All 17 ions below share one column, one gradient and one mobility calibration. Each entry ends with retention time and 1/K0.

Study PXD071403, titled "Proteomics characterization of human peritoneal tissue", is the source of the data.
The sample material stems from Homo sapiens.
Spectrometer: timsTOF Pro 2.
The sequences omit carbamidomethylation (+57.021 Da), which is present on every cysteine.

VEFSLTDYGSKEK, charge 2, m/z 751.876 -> 1/K0 1.049, RT 17.4 min
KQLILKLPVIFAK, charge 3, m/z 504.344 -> 1/K0 0.818, RT 28.3 min
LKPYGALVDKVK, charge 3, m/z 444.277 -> 1/K0 0.767, RT 12.0 min
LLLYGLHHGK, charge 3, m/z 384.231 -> 1/K0 0.697, RT 11.1 min
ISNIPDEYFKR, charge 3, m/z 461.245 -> 1/K0 0.747, RT 16.8 min
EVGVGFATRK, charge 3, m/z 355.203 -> 1/K0 0.694, RT 8.6 min
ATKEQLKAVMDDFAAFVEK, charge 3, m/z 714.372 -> 1/K0 0.863, RT 34.2 min
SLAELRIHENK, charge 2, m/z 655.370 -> 1/K0 0.944, RT 9.0 min
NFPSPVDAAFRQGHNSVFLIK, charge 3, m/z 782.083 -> 1/K0 0.950, RT 29.1 min
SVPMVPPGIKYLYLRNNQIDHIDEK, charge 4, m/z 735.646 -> 1/K0 0.888, RT 27.0 min
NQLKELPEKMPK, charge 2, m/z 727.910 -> 1/K0 0.992, RT 9.9 min
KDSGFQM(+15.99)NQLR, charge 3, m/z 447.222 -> 1/K0 0.709, RT 6.4 min
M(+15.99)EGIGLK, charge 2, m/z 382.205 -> 1/K0 0.717, RT 8.4 min
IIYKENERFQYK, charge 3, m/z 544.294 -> 1/K0 0.796, RT 9.9 min
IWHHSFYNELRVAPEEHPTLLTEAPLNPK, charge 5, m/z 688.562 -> 1/K0 0.950, RT 25.6 min
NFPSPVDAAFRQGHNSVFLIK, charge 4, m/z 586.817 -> 1/K0 0.857, RT 26.8 min
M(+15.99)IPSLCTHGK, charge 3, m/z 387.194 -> 1/K0 0.697, RT 8.4 min